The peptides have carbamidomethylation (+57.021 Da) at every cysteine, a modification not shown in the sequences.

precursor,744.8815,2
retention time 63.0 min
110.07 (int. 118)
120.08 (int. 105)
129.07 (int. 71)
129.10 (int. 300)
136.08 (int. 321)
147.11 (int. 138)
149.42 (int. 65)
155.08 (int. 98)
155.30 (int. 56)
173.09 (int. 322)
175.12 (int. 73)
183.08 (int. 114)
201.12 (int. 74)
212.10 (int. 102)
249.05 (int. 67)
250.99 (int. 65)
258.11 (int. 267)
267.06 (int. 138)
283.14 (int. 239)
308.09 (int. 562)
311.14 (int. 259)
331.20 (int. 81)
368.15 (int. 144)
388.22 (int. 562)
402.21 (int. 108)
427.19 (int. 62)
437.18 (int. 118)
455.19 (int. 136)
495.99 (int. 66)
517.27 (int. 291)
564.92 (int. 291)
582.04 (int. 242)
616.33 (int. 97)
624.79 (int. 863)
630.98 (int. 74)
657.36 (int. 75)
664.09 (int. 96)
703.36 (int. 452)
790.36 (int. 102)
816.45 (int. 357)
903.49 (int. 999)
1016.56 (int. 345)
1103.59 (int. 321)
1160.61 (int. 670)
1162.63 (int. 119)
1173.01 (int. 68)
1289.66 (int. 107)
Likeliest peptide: EAGAGSLSLSVEGPSK
P(correct): 99%
PTMs: none
Chemical formula: C62H105N17O25
Error: +1.1 ppm
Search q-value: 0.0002
Protein: Uncharacterized protein (IscW_ISCW022060, B7QB85)
Location: 457-472
Protein's organism: Ixodes scapularis
Observed mass: 1487.748 Da
Fragment ions:
  129.07 internal-AG
  129.10 y1-H2O
  147.11 y1
  155.08 internal-GP
  173.09 a2
  183.08 b2-H2O
  201.12 internal-SL
  258.11 b3
  311.14 b4-H2O
  331.20 y3
  368.15 b5-H2O
  388.22 y4
  455.19 b6-H2O
  517.27 y5
  616.33 y6
  703.36 y7
  816.45 y8
  903.49 y9
  1016.56 y10
  1103.59 y11
  1160.61 y12

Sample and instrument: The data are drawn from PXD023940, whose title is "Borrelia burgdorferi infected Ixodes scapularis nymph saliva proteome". Sample details: organism: Ixodes scapularis; material: saliva. Peptides were produced with trypsin as the protease. Mass spectrometer: Q Exactive.